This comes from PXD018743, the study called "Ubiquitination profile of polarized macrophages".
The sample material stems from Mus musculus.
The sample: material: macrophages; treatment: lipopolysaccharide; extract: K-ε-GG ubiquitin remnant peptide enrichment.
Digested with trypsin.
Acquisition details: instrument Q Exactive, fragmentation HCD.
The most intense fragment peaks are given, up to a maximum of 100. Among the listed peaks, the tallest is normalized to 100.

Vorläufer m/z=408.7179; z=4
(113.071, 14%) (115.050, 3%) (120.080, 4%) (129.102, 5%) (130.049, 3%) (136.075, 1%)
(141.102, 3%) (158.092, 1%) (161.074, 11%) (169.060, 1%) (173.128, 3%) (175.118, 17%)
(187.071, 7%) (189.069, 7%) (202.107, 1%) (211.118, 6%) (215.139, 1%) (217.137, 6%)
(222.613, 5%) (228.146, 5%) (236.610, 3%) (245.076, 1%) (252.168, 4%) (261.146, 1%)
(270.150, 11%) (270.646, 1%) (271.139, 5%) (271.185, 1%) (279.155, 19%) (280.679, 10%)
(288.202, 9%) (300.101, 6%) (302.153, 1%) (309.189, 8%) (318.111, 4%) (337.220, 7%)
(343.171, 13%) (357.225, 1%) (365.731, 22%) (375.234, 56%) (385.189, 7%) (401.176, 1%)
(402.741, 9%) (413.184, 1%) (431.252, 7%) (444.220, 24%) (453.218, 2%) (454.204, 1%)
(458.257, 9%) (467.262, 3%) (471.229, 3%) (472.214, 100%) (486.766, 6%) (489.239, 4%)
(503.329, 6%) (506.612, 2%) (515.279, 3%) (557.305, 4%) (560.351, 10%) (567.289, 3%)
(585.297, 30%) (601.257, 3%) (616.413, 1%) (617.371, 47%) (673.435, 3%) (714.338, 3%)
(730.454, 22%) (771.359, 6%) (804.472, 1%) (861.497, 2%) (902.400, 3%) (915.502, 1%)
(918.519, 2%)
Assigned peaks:
* 175.12 = y(1) +R
* 288.20 = y(2) +I
* 375.23 = y(3) +S
* 617.37 = y(4) +K(gg)
* 309.19 = y(4)++
* 730.45 = y(5) +I
* 365.73 = y(5)++
* 861.50 = y(6) +M
* 431.25 = y(6)++
* 918.52 = y(7) +G
* 228.15 = b(2) +AR
* 343.17 = b(3) +D
* 472.21 = b(4) +E
* 236.61 = b(4)++
* 585.30 = b(5) +I
* 714.34 = b(6) +E
* 771.36 = b(7) +G
* 902.40 = b(8) +M
* 158.09 = y(1)-NH3
* 357.23 = y(3)-H2O
* 515.28 = y(8)-H2O++
* 211.12 = b(2)-NH3
* 454.20 = b(4)-H2O
* 567.29 = b(5)-H2O
* 444.22 = a(4)
* 557.31 = a(5)
* 161.07 = internal-GM-CO
* 169.06 = internal-EG-H2O
* 187.07 = internal-EG
* 189.07 = internal-GM
* 245.08 = internal-DE
* 300.10 = internal-EGM-H2O
* 302.15 = internal-GMI
* 318.11 = internal-EGM
* 401.18 = internal-RDE
Sequence: ARDEIEGMIK(gg)SIR (0.99)
Error: -2.2 ppm | Matched intensity: 71% | Bonds covered: 11 of 12 | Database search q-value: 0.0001 | Species: Mus musculus